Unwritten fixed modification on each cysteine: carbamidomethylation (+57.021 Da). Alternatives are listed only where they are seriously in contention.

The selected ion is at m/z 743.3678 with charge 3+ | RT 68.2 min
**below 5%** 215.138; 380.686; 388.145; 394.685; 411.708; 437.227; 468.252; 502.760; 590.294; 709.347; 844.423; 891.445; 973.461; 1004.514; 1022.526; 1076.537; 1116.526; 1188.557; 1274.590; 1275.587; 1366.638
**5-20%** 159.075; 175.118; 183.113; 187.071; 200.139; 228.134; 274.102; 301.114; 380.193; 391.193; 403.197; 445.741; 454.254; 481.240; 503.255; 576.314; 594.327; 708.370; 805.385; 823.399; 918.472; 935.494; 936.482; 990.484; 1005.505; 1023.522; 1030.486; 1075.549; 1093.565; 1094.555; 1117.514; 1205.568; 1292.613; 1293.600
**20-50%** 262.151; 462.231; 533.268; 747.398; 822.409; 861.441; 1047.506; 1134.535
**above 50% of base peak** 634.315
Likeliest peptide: LEHTINNLSASGENLTAAESR as its M+1 isotope 90%
Modified residues: none
Share of listed intensity explained: 89%
Backbone bonds with an ion: 18 of 20
Protein match: Flagellin (hag, P02968)
Location: 242-262
Organism: Bacillus subtilis
Order taken from the database: L1-H3
Peaks accounted for:
y(1): 175.118
y(2): 262.151
y(3): 391.193
y(4): 462.231
y(5): 533.268
y(6): 634.315
y(7): 747.398
y(8): 861.441
y(9): 990.484
y(10): 1047.506
y(11): 1134.535
y(12): 1205.568
y(13): 1292.613
b(3): 380.193
b(4): 481.240
b(5): 594.327
b(6): 708.370
b(7): 822.409
b(7)++: 411.708
b(8): 935.494
b(8)++: 468.252
b(9): 1022.526
b(10): 1093.565
y(8)-NH3: 844.423
y(9)-NH3: 973.461
y(10)-NH3: 1030.486
y(11)-H2O: 1116.526
y(11)-NH3: 1117.514
y(12)-NH3: 1188.557
y(13)-H2O: 1274.590
y(13)-NH3: 1275.587
b(5)-H2O: 576.314
b(7)-NH3: 805.385
b(7)-NH3++: 403.197
b(8)-NH3: 918.472
b(9)-H2O: 1004.514
b(9)-NH3: 1005.505
b(9)-H2O++: 502.760
b(9)-NH3++: 503.255
b(10)-H2O: 1075.549
b(10)-NH3: 1076.537
a(2): 215.138
SA internal: 159.075
GE internal: 187.071
IN-CO internal: 200.139
IN internal: 228.134
SGE internal: 274.102
GEN internal: 301.114
SGEN internal: 388.145
b(9) 13C: 1023.522

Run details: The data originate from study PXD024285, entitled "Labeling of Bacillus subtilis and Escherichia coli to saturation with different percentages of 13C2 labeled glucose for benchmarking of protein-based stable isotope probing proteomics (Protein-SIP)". Species listed for the study: Escherichia coli and Bacillus subtilis subsp. subtilis 6051-HGW. Conditions of this sample: strain: ATCC 6051; material: cells; medium: Bacillus minimal medium with glucose; treatment: glucose-2-13C labeling; dose: 0% 13C2 glucose (natural abundance). Enzyme used for proteolysis: trypsin. Instrument and fragmentation method: Q Exactive Plus, HCD.